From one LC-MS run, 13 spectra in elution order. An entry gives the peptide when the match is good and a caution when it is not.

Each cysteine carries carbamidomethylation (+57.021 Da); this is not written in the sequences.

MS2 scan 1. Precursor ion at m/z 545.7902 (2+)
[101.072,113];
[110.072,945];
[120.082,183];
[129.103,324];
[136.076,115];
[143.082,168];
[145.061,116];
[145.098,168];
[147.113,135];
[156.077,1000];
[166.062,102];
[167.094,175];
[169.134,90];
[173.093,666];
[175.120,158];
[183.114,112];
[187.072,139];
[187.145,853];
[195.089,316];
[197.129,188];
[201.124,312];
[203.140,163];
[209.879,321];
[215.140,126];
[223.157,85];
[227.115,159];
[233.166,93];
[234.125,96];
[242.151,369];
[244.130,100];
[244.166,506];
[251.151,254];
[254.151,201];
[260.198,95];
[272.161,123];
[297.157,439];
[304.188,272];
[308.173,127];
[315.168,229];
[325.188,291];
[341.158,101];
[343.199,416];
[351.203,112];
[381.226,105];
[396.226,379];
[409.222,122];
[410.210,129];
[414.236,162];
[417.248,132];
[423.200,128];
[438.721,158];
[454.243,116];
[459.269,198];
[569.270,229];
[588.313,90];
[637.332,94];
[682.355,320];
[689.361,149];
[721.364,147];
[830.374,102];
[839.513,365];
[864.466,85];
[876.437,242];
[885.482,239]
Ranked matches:
1) TIGHLDINAH	secure
Modifications: none
Formula: C47H75N15O15
Error: +8.4 ppm
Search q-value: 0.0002
Protein's organism: Drosophila melanogaster
Observed mass: 1089.566 Da
Peak identities: {"H immonium": 110.072, "y1": 156.077, "a2": 187.145, "b2-H2O": 197.129, "b2": 215.140, "y2": 227.115, "a3": 244.166, "b3-H2O": 254.151, "b3": 272.161, "internal IGH": 308.173, "y3": 341.158, "a4": 381.226, "b4": 409.222, "y7²⁺": 410.210, "internal GHLD": 423.200, "y8²⁺": 438.721, "y4": 454.243, "y5": 569.270, "b6": 637.332, "y6": 682.355, "b8": 864.466, "y8": 876.437}

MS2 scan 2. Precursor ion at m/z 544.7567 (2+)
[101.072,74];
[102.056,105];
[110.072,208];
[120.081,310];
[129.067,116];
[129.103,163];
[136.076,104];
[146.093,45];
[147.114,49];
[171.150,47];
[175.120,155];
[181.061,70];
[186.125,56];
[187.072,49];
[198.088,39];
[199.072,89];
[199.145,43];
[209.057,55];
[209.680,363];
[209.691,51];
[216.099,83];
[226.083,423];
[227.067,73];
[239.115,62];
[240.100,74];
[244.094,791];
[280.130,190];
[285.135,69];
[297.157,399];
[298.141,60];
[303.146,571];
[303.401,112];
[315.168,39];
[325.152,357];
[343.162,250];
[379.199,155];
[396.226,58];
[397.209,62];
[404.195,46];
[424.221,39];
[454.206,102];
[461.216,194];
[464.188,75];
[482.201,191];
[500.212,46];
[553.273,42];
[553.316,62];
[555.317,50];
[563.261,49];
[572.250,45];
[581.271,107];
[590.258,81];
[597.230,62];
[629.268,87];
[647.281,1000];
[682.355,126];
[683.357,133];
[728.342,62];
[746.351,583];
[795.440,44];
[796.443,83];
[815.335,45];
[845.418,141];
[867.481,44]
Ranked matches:
1) ENVVGEGTHF	secure
Modifications: none
Formula: C47H69N13O17
Error: +5.0 ppm
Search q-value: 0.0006
Protein's organism: Drosophila melanogaster
Observed mass: 1087.499 Da
Peak identities: {"a1": 102.056, "H immonium": 110.072, "F immonium": 120.081, "internal VV-CO": 171.150, "internal GE": 187.072, "internal VV": 199.145, "a2": 216.099, "b2-H2O": 226.083, "b2-NH3": 227.067, "internal TH": 239.115, "b2": 244.094, "y2-H2O": 285.135, "y2": 303.146, "a3": 315.168, "b3-H2O": 325.152, "b3": 343.162, "y3": 404.195, "b4-H2O": 424.221, "y4": 461.216, "y5-H2O": 572.250, "y5": 590.258, "y6-H2O": 629.268, "y6": 647.281, "y7-H2O": 728.342, "y7": 746.351, "y8": 845.418}

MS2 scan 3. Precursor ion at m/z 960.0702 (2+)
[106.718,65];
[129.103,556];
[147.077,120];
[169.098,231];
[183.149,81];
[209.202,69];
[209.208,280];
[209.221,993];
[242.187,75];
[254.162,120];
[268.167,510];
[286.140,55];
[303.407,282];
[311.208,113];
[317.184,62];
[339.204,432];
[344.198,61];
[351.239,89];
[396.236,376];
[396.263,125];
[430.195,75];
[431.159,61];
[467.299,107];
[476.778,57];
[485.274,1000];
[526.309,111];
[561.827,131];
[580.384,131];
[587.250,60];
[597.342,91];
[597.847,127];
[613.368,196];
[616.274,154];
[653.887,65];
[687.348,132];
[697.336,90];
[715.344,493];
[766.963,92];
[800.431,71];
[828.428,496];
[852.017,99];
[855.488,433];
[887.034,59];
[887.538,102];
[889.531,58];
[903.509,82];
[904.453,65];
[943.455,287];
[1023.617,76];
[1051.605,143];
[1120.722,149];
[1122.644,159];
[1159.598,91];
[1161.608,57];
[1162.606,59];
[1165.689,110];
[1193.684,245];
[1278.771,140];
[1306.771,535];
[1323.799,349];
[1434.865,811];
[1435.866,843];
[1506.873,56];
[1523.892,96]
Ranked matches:
1) AAPRPPPPAPVAALKPAVAQ	secure
Modifications: none
Formula: C89H147N25O22
Error: +5.5 ppm
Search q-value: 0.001
Protein's organism: Drosophila melanogaster
Observed mass: 1918.126 Da
Peak identities: {"y1": 147.077, "internal APV": 268.167, "y3": 317.184, "internal APVA": 339.204, "b4": 396.236, "internal KPAV": 396.263, "b10²⁺": 476.778, "y5": 485.274, "b11²⁺": 526.309, "b12²⁺": 561.827, "internal PVAALK": 580.384, "b13²⁺": 597.342, "b13²⁺ isotope": 597.847, "y6": 613.368, "b14²⁺": 653.887, "b9": 855.488, "b19²⁺": 887.034, "b19²⁺ isotope": 887.538, "a11": 1023.617, "b11": 1051.605, "b12": 1122.644, "a13": 1165.689, "b13": 1193.684, "a14": 1278.771, "b14": 1306.771, "b15": 1434.865, "b15 isotope": 1435.866, "y16-NH3": 1506.873, "y16": 1523.892}

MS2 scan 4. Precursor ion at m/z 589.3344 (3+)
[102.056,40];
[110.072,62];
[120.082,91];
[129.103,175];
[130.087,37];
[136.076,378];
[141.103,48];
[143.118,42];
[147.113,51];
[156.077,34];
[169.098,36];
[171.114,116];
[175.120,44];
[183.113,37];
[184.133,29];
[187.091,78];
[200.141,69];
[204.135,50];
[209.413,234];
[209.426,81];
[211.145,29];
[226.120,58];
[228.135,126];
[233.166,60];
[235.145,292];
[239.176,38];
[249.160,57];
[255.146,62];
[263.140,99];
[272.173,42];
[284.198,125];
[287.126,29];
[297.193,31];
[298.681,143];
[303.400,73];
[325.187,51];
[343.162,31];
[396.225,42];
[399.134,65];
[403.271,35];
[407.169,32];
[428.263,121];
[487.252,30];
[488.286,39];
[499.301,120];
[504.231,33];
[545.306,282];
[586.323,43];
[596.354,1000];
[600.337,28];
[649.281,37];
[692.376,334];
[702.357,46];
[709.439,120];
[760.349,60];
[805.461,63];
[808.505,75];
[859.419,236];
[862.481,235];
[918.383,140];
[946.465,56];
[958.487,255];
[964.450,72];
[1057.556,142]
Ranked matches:
1) GDSLKGSDVVVIPAGVPR	secure
Modifications: none
Formula: C77H132N22O25
Error: +4.5 ppm
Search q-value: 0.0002
Protein's organism: Drosophila melanogaster
Observed mass: 1764.981 Da
Peak identities: {"y1": 175.120, "internal PAG": 226.120, "internal AGV": 228.135, "y2-NH3": 255.146, "y2": 272.173, "y6²⁺": 298.681, "internal PAGV": 325.187, "y4": 428.263, "y5": 499.301, "y6": 596.354, "y7": 709.439, "b8": 760.349, "y8": 808.505, "b9": 859.419, "b10": 958.487, "b11": 1057.556}

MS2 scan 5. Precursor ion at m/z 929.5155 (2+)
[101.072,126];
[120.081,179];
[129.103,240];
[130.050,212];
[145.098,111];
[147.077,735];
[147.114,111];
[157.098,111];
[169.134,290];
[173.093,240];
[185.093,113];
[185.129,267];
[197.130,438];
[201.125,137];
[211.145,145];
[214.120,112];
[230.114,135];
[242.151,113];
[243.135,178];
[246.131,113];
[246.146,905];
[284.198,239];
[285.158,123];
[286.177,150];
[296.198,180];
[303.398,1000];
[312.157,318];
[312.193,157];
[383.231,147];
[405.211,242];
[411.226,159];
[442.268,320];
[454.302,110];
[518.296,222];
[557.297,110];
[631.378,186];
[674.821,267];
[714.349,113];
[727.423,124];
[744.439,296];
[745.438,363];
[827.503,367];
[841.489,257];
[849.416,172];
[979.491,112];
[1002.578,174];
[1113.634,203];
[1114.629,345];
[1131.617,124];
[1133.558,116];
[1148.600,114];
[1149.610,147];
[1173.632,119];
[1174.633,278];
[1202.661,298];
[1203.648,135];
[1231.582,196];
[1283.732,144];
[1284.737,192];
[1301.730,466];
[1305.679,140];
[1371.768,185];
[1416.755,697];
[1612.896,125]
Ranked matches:
1) LAVVANPSHLEAVDPVVQ	secure
Modifications: none
Formula: C83H136N22O26
Error: +9.1 ppm
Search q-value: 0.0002
Protein's organism: Drosophila melanogaster
Observed mass: 1857.016 Da
Peak identities: {"Q immonium": 101.072, "y1-NH3": 130.050, "y1": 147.077, "b2": 185.129, "y2": 246.146, "b3": 284.198, "internal VAN": 285.158, "internal PVV": 296.198, "internal VDP": 312.157, "internal VDPV": 411.226, "y4": 442.268, "b5": 454.302, "y5": 557.297, "b10": 1002.578, "b11": 1131.617, "b12": 1202.661, "b13-H2O": 1283.732, "b13-H2O isotope": 1284.737, "b13": 1301.730, "b14": 1416.755, "b16": 1612.896}

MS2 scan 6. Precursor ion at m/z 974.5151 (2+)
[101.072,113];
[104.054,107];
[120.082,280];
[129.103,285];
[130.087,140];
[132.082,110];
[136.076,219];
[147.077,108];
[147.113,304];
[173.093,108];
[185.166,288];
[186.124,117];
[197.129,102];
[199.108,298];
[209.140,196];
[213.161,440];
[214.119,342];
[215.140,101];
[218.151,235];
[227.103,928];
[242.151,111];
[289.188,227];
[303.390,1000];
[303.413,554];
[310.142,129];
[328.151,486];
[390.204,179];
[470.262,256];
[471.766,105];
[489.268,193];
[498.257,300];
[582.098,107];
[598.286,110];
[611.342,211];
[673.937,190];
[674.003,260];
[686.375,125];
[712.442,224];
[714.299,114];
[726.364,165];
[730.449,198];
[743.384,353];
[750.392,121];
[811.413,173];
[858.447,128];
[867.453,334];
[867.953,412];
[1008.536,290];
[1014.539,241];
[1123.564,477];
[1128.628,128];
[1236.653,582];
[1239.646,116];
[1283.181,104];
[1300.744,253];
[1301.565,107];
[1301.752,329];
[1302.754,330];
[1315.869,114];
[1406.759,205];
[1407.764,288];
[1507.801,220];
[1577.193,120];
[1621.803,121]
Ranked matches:
1) VNPETGIIDYDKLAEAAK isolated at M+1	secure
Modifications: none
Formula: C86H139N21O30
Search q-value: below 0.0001
Protein's organism: Drosophila melanogaster
Observed mass: 1947.016 Da (M+1 peak)
Peak identities: {"y1-H2O": 129.103, "y1-NH3": 130.087, "Y immonium": 136.076, "y1": 147.113, "a2": 186.124, "b2": 214.119, "y2": 218.151, "y3": 289.188, "internal PET-H2O": 310.142, "internal PET": 328.151, "y5": 489.268, "internal PETGI": 498.257, "b6": 598.286, "internal PETGII": 611.342, "y7-H2O": 712.442, "y7": 730.449, "y16-H2O²⁺": 858.447, "y16²⁺": 867.453, "y16²⁺ isotope": 867.953, "y9": 1008.536, "y10": 1123.564, "y11": 1236.653, "y13": 1406.759, "y13 isotope": 1407.764, "y14": 1507.801}

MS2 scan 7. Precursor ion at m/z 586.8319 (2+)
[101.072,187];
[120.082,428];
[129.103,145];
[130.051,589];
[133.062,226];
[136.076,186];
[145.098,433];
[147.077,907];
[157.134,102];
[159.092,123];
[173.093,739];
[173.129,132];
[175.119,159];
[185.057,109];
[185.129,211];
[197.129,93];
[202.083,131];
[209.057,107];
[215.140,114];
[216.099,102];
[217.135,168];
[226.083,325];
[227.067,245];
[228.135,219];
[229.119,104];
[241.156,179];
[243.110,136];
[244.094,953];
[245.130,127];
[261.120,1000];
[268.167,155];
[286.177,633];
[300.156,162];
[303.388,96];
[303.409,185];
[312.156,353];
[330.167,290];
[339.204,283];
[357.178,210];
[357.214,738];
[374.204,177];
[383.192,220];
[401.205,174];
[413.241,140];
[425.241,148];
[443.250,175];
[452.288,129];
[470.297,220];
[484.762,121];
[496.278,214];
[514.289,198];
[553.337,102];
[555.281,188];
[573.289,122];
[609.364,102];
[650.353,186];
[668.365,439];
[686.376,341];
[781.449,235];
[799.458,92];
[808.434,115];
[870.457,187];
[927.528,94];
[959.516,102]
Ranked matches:
1) TALAIDTIINQ	secure
Modifications: none
Formula: C51H89N13O18
Error: +3.7 ppm
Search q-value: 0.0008
Protein's organism: Drosophila melanogaster
Observed mass: 1171.649 Da
Peak identities: {"Q immonium": 101.072, "y1-NH3": 130.051, "a2": 145.098, "y1": 147.077, "internal AL-CO": 157.134, "b2": 173.093, "internal AL": 185.129, "internal TI-H2O": 197.129, "internal TI": 215.140, "internal IN": 228.135, "internal ID": 229.119, "y2-H2O": 243.110, "y2-NH3": 244.094, "y2": 261.120, "b3-H2O": 268.167, "b3": 286.177, "internal AID": 300.156, "internal IDT-H2O": 312.156, "internal IDT": 330.167, "b4-H2O": 339.204, "y3-NH3": 357.178, "b4": 357.214, "y3": 374.204, "internal AIDT": 401.205, "internal LAID": 413.241, "internal IDTI": 443.250, "b5-H2O": 452.288, "b5": 470.297, "b7-H2O": 668.365, "b7": 686.376, "b8-H2O": 781.449, "b8": 799.458, "y8-NH3": 870.457}

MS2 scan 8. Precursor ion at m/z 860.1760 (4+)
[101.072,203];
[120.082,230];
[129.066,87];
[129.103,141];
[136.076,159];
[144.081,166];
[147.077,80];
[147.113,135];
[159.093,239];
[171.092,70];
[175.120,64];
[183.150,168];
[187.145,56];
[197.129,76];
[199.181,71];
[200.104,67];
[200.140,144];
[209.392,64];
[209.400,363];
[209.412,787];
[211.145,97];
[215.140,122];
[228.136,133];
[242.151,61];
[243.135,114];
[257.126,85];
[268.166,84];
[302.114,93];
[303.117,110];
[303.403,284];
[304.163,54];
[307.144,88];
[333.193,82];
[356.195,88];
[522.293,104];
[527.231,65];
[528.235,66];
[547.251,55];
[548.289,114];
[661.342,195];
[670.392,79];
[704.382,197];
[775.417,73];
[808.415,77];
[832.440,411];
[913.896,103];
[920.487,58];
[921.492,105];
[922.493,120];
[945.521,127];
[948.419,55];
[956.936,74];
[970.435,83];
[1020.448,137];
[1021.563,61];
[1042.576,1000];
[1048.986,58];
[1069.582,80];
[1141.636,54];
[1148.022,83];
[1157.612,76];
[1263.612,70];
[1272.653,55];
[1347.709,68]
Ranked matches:
1) GKGGSMHMYAPNFYGGNGIVGAQVPLGAGVGLACK isolated at M+2	favoured
2) GKGGSMHMYAPNFYGGNGIVGAQ[+0.9840]VPLGAGVGLACK isolated at M+1	outside chance
3) GKGGSMHMYAPNFYGGN[+0.9840]GIVGAQVPLGAGVGLACK isolated at M+1	outside chance
Either deamidation, or the instrument picked a heavier isotope.
Observed mass: 3436.675 Da (M+2 peak)
Peak identities under the best match: {"Q immonium": 101.072, "F immonium": 120.082, "y1-H2O": 129.103, "Y immonium": 136.076, "y1": 147.113, "internal VGA": 228.136, "internal LGA": 242.151, "internal GAQ": 257.126, "internal PLG": 268.166, "y2": 307.144, "internal VGAQ": 356.195, "y5": 548.289, "y7": 704.382, "y8": 775.417, "y9": 832.440, "b18²⁺": 913.896, "y10": 945.521, "b19²⁺": 970.435, "b10": 1020.448, "y11": 1042.576, "y12": 1141.636, "b23²⁺": 1148.022}

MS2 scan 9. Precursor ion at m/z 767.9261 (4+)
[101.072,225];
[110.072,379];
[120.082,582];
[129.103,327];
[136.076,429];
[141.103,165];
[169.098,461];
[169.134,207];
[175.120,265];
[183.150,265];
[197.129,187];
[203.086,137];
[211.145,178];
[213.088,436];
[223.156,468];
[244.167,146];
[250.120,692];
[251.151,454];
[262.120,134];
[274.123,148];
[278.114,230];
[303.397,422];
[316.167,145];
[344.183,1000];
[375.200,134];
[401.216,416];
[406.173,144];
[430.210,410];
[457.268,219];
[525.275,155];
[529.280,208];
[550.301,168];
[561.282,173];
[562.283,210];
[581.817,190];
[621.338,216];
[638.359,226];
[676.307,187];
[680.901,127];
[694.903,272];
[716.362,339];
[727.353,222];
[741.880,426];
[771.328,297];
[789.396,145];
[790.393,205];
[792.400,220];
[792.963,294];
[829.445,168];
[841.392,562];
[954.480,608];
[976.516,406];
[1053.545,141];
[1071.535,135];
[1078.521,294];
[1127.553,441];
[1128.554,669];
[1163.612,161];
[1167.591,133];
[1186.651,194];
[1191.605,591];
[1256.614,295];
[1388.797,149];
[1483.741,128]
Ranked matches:
1) HIADLAGNKEIILPVPAFNVINGGSHAGNK isolated at M+2	probable
Modifications: none
Formula: C137H220N40O40
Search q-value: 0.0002
Protein's organism: Drosophila melanogaster
Observed mass: 3067.675 Da (M+2 peak)
Peak identities: {"H immonium": 110.072, "F immonium": 120.082, "y1-H2O": 129.103, "a2": 223.156, "b2": 251.151, "internal PAF": 316.167, "internal PAFN": 430.210, "b10²⁺": 525.275, "internal PAFNV": 529.280, "b5": 550.301, "b11²⁺": 581.817, "b6": 621.338, "b12²⁺": 638.359, "b13²⁺": 694.903, "y8": 727.353, "y15²⁺": 741.880, "b8": 792.400, "b15²⁺": 792.963, "y9": 841.392, "y10": 954.480, "y11": 1053.545, "y12": 1167.591, "y23-NH3²⁺": 1186.651, "b13": 1388.797}

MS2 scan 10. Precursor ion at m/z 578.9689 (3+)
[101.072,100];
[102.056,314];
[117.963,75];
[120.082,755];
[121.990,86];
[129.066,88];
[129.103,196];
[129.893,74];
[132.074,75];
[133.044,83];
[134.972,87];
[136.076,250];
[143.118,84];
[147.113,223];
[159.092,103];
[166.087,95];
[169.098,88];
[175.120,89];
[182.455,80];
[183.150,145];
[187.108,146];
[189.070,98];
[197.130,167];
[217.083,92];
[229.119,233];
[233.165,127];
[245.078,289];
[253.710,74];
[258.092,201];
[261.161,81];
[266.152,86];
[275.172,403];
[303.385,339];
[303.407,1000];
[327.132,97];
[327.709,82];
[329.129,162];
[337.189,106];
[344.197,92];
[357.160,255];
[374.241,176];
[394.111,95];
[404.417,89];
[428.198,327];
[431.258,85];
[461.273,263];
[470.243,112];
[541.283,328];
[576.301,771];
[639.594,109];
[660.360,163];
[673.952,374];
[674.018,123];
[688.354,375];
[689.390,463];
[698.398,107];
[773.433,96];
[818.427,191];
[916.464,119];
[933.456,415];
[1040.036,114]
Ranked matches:
1) APCVIFIDEIDSVGAK isolated at M+1	secure
Modifications: only the fixed ones
Formula: C77H124N18O25S
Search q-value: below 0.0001
Protein's organism: Drosophila melanogaster
Observed mass: 1733.885 Da (M+1 peak)
Peak identities: {"internal GA-CO": 101.072, "E immonium": 102.056, "F immonium": 120.082, "internal GA": 129.066, "y1-H2O": 129.103, "C(cam) immonium": 133.044, "y1": 147.113, "b2": 169.098, "internal SV": 187.108, "internal DE-CO": 217.083, "internal ID": 229.119, "internal IF-CO": 233.165, "internal DE": 245.078, "internal PC": 258.092, "internal IF": 261.161, "y3": 275.172, "b3": 329.129, "internal PCV": 357.160, "y4": 374.241, "b4": 428.198, "y5": 461.273, "internal PCVI": 470.243, "b5": 541.283, "y6": 576.301, "a6": 660.360, "b6": 688.354, "y7": 689.390, "y8": 818.427, "b8": 916.464, "y9": 933.456}

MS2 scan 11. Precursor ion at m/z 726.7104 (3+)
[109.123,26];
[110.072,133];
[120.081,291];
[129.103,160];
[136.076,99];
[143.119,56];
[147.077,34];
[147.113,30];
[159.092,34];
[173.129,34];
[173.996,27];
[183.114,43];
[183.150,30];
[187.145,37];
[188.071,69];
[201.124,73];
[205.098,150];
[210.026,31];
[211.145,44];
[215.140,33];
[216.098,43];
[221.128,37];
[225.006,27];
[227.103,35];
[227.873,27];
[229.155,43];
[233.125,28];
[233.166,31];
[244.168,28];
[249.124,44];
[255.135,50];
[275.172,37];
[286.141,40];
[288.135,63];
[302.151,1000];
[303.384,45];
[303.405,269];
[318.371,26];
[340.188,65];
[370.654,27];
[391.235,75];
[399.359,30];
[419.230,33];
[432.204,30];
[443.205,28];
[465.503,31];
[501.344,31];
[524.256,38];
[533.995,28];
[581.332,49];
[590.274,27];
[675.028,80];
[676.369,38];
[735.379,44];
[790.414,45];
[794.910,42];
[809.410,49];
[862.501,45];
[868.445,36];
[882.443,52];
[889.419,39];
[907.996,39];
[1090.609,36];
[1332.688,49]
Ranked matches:
1) FTGIKENVVGEGTHFFIPW	secure
Modifications: none
Formula: C105H148N24O27
Error: +6.8 ppm
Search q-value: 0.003
Protein's organism: Drosophila melanogaster
Observed mass: 2177.109 Da
Peak identities: {"H immonium": 110.072, "F immonium": 120.081, "W immonium": 159.092, "internal IP-CO": 183.150, "y1": 205.098, "internal IP": 211.145, "a2": 221.128, "b2": 249.124, "internal VGE": 286.141, "b3-H2O": 288.135, "y2": 302.151, "a4": 391.235, "b4": 419.230, "internal HFF": 432.204, "internal GTHF": 443.205, "b6": 676.369, "b14²⁺": 735.379, "b7": 790.414, "b16²⁺": 882.443, "b13": 1332.688}

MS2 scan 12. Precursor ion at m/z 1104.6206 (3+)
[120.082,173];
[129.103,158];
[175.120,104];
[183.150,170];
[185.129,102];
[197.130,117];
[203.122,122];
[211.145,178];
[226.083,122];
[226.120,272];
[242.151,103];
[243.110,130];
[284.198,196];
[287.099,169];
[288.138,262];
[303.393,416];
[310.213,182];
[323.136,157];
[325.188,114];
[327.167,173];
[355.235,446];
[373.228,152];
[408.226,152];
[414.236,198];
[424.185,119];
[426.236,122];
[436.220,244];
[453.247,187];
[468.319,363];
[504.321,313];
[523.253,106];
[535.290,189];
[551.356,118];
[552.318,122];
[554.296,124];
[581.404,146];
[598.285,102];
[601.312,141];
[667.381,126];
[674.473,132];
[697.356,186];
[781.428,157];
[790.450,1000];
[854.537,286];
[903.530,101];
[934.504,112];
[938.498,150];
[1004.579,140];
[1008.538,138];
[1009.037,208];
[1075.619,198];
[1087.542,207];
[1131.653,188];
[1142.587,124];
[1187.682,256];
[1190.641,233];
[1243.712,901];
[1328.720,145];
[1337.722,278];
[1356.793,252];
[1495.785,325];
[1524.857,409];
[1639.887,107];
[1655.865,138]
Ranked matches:
1) GVDPQTVQIPVIGGHSGVTILPVLSQSQPLFK	probable
Modifications: none
Formula: C151H247N39O44
Error: +3.3 ppm
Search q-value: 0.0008
Protein's organism: Drosophila melanogaster
Observed mass: 3310.840 Da
Peak identities: {"F immonium": 120.082, "a2": 129.103, "internal IPV": 310.213, "internal PQT": 327.167, "internal PQTV": 426.236, "y4": 504.321, "internal PQTVQ": 554.296, "b6": 598.285, "internal PQTVQI": 667.381, "b7": 697.356, "y8": 934.504, "b9": 938.498, "y19²⁺": 1004.579, "y23²⁺": 1187.682, "y11": 1243.712, "y12": 1356.793}

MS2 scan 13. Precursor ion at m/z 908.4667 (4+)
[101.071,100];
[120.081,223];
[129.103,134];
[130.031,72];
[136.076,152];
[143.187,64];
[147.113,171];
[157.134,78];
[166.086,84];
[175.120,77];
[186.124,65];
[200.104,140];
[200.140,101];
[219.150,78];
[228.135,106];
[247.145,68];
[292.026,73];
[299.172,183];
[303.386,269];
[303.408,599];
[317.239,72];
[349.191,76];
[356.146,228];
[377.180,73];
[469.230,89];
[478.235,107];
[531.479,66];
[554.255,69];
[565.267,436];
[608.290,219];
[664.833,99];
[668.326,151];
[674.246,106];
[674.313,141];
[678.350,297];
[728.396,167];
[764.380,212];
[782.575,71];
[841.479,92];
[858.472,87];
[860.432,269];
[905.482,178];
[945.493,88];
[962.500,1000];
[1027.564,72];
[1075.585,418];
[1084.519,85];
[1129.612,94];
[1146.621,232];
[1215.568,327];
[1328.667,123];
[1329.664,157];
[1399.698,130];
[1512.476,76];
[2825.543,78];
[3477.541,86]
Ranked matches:
1) TMSRPVSTPEEIAQVATISANGDQAIGNLISEAMK isolated at M+1	favoured
2) TMSRPVSTPEEIAQVATISAN[+0.9840]GDQAIGNLISEAMK	outside chance
Either deamidation, or the instrument picked a heavier isotope.
Protein's organism: Drosophila melanogaster
Observed mass: 3629.838 Da (M+1 peak)
Peak identities under the best match: {"Q immonium": 101.071, "y1-H2O": 129.103, "y1": 147.113, "internal AQ": 200.104, "internal QV-CO": 200.140, "internal QV": 228.135, "internal AQV": 299.172, "y3": 349.191, "internal PEE": 356.146, "internal PEEI": 469.230, "y4": 478.235, "y5": 565.267, "b11²⁺": 608.290, "b12²⁺": 664.833, "internal PEEIAQ": 668.326, "y6": 678.350, "b14²⁺": 764.380, "b8": 860.432, "y8": 905.482, "y9": 962.500, "y10": 1075.585, "y11": 1146.621, "b11": 1215.568, "b12": 1328.667, "b12 isotope": 1329.664, "b13": 1399.698}

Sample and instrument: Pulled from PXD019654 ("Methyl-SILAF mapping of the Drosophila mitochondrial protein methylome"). The analysed material came from Drosophila melanogaster. Digestion: trypsin. Fragmented using HCD.